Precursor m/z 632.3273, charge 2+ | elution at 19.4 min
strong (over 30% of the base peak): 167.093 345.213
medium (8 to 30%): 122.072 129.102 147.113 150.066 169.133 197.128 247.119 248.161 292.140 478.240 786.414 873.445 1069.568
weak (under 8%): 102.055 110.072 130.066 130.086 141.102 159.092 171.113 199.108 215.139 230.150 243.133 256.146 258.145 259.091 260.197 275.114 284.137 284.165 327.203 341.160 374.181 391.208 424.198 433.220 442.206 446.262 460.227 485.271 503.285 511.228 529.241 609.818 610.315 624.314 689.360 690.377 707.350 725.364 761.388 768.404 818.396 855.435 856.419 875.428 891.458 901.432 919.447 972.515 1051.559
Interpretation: (+57.02)-HPVSPWGTPTK
Certainty: tentative
Runners-up: H(+57.02)PVSPWGTPTK [doubtful]
Observed mass: 1262.640 Da
Assigned peaks (best match): 147.11 -> y1 | 248.16 -> y2 | 345.21 -> y3 | 446.26 -> y4 | 503.29 -> y5 | 689.36 -> y6 | 786.41 -> y7 | 873.45 -> y8 | 972.52 -> y9 | 1069.57 -> y10 | 292.14 -> b2 | 391.21 -> b3 | 478.24 -> b4 | 818.40 -> b7 | 919.45 -> b8 | 460.23 -> b8(2+) | 129.10 -> y1-18 | 130.09 -> y1-17 | 230.15 -> y2-18 | 327.20 -> y3-18 | 485.27 -> y5-18 | 768.40 -> y7-18 | 855.44 -> y8-18 | 856.42 -> y8-17 | 1051.56 -> y10-18 | 901.43 -> b8-18 | 167.09 -> a1 | 169.13 -> int PV-28 | 171.11 -> int TP-28 | 197.13 -> int PV | 199.11 -> int TP | 256.15 -> int PW-28 | 284.14 -> int PW | 341.16 -> int PWG | 442.21 -> int PWGT | 624.31 -> int PVSPWG | 110.07 -> imm H | 159.09 -> imm W

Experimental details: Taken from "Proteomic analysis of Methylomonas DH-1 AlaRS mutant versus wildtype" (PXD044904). Sample: Methylomonas sp. Protein cleavage by trypsin. Run on Q Exactive Plus, fragmented with HCD.